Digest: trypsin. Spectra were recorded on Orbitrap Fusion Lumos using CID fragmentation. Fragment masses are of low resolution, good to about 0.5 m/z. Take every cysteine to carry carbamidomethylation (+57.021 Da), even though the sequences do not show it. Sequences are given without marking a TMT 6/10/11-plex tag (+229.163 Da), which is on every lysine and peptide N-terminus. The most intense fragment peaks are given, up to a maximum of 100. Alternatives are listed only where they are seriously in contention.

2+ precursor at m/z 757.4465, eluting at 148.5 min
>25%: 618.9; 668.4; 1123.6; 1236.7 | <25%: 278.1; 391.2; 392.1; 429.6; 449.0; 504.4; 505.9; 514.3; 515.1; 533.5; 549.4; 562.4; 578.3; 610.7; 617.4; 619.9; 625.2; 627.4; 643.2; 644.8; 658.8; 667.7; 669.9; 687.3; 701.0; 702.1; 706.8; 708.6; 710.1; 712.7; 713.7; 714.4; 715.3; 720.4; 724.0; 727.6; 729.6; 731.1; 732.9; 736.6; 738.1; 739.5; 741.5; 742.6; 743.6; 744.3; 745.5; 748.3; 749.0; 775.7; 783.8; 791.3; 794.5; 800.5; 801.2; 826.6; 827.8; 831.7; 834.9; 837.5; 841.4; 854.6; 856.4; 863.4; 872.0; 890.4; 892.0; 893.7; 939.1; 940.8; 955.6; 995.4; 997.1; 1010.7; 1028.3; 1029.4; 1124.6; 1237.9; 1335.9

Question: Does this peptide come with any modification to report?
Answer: Negative.

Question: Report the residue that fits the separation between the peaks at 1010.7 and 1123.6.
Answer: Delta = 112.9; match: leucine or isoleucine (L/I) (residue mass 113.1).

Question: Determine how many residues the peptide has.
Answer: It contains 11 residues.

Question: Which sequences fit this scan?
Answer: LTDQLPLIIVC
How sure: very strong, 99%

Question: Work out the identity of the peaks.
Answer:
278.1,y2
391.2,y3
392.1,y3 iso1
617.4,y5
714.4,y6
715.3,y6 iso1
800.5,b5
955.6,y8
1010.7,b7
1123.6,b8
1124.6,b8 iso1
1236.7,b9
1237.9,b9 iso1
1335.9,b10

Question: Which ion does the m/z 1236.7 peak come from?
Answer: m/z 1236.7 is assigned as b9, that is, the first 9 residues (LTDQLPLII), charge 1+.

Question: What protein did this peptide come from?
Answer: Clathrin heavy chain 2 (CLTCL1, P53675), residues 768 to 778; number of other genes with the same peptide: 1.

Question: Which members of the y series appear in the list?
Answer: y2, y3, y5, y6 and y8.